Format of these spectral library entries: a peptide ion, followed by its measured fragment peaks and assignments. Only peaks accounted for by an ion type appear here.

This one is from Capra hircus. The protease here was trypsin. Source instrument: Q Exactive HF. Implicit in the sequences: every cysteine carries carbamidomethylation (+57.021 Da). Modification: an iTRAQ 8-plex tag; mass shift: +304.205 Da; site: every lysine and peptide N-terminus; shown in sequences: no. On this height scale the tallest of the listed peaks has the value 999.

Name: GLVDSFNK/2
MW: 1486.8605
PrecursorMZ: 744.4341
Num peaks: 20
305.208 197 cleaved tag
362.230 999 b1
447.320 484 a2
451.314 270 y1
475.314 805 b2
546.390 107 a3
565.358 164 y2
574.384 363 b3
689.410 639 b4
712.424 84 y3
748.446 69 a5
758.434 165 b5-H2O
776.445 219 b5
799.457 214 y4
895.516 120 a6
905.496 48 b6-H2O
914.494 131 y5
923.498 92 b6
1013.547 90 y6
1037.554 166 b7
Certainty: secure